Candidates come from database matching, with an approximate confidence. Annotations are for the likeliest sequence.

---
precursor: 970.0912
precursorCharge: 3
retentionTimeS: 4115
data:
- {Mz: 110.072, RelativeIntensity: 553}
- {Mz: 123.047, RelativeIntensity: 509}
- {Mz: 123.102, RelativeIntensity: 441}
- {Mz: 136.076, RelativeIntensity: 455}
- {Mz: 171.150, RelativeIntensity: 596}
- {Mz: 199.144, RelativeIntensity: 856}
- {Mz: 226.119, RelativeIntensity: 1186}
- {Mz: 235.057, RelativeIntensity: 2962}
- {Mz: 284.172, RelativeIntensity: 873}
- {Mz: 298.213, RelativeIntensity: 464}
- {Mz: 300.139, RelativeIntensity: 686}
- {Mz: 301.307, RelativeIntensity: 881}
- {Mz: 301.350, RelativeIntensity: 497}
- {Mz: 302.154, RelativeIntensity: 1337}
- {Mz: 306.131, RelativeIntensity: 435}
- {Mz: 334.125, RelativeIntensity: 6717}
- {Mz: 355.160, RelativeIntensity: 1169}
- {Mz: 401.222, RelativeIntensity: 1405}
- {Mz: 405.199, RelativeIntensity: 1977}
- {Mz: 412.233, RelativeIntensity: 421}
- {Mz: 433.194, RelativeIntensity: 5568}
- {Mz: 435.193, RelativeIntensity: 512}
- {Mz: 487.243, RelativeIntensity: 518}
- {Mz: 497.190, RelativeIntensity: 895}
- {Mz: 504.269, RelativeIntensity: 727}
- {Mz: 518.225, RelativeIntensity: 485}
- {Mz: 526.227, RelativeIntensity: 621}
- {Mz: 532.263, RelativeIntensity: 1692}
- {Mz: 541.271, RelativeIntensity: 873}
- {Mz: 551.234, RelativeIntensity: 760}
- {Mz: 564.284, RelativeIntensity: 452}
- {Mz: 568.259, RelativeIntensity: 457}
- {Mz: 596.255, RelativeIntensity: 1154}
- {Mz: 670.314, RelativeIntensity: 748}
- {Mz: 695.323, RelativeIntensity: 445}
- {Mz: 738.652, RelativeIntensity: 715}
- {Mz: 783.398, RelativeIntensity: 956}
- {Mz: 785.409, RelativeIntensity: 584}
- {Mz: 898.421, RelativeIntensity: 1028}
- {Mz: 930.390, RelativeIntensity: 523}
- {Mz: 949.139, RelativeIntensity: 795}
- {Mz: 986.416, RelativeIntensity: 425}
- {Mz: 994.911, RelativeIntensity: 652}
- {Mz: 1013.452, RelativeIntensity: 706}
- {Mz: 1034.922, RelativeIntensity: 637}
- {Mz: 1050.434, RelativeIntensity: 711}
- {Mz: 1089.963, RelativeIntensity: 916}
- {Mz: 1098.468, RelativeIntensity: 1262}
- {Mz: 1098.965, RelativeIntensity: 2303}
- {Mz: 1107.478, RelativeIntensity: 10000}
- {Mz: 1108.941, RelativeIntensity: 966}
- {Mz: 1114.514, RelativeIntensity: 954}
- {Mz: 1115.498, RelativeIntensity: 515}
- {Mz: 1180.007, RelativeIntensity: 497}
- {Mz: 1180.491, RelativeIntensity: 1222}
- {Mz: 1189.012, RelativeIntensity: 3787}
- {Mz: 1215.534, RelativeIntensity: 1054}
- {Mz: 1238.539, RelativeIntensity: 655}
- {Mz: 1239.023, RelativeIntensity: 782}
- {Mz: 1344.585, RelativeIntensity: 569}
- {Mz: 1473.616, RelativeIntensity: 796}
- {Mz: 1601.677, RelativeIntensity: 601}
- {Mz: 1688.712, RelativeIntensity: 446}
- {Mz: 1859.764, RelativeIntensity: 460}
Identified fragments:
284.172: y2
412.233: y3
541.271: y4
670.314: y5
783.398: y6
898.421: y7
1013.452: y8
1114.514: y9
1215.534: y10
1344.585: y11
1473.616: y12
1601.677: y14
1688.712: y15
1859.764: y17
930.390: y17²⁺
994.911: y18²⁺
1107.478: y20²⁺
1189.012: y21²⁺
1238.539: y22²⁺
235.057: b2
334.125: b3
433.194: b4
532.263: b5
695.323: b6
986.416: y18-NH3²⁺
1050.434: y19-NH3²⁺
1098.468: y20-H2O²⁺
1098.965: y20-NH3²⁺
1180.007: y21-H2O²⁺
1180.491: y21-NH3²⁺
306.131: a3
405.199: a4
504.269: a5
171.150: int VV-CO
199.144: int VV
226.119: int PQ
298.213: int VVV
302.154: int CVV
355.160: int PQE
401.222: int CVVV
518.225: int YPQE
526.227: int PQEGN
110.072: imm H
136.076: imm Y
Interpretation: MCVVVYPQEGNSGAEETTDDLEEQHK (confidence 0.99)
Elemental formula: C120H186N32O48S2 | Monoisotopic mass: 2907.2539 Da | Precursor mass error: -0.7 ppm | Intensity explained: 82% | Cleavages seen: 20 of 25 | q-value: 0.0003 | Source protein: Large neutral amino acids transporter small subunit 2 (Slc7a8, Q9QXW9) | Residues: 489-514 | Residues the ladder does not order: M1-C2, P7-Q8, G10-N11, G13-A14, H25-K26

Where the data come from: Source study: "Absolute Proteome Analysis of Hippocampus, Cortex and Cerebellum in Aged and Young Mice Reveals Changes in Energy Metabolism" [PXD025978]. Taxonomy: Mus musculus. Digest: trypsin. The instrument was Q Exactive HF, and the fragmentation method was HCD.